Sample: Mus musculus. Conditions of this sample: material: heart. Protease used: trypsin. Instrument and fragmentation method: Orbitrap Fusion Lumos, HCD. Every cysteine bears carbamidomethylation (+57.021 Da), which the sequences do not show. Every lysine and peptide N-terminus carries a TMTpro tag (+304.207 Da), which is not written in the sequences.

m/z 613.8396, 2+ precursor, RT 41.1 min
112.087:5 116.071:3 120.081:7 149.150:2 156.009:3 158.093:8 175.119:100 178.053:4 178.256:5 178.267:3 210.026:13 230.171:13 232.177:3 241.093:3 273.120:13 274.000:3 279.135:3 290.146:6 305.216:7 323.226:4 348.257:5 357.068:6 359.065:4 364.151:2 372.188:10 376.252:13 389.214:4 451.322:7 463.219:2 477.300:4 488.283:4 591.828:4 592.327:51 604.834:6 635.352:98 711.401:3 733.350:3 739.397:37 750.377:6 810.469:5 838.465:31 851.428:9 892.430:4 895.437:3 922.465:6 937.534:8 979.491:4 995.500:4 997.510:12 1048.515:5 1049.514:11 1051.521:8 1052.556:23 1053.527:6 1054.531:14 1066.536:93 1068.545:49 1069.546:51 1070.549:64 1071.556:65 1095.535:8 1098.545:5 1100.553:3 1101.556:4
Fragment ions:
175.119 y1
290.146 y2
389.214 y3
488.283 y4
635.352 y5
750.377 y6
851.428 y7
376.252 b1
477.300 b2
592.327 b3
739.397 b4
838.465 b5
937.534 b6
1052.556 b7
158.093 y1-NH3
273.120 y2-NH3
372.188 y3-NH3
733.350 y6-NH3
348.257 a1
711.401 a4
810.469 a5
604.834 precursor-H2O²⁺
364.151 internal TDF
463.219 internal TDFV
112.087 immonium R-NH3
120.081 immonium F
305.216 intact tag
Call: ATDFVVDR 0.99
Chemical formula: C48[13C]7H88N12[15N]2O17
Theoretical neutral mass: 1225.6627 Da
Precursor mass error: +1.6 ppm
Bond coverage: 7 of 7
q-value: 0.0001
Source protein: Isocitrate dehydrogenase [NADP], mitochondrial (Idh2, P54071)
Taxon: Mus musculus
Observed mass: 1225.665 Da
Order not fixed by the main ion series: none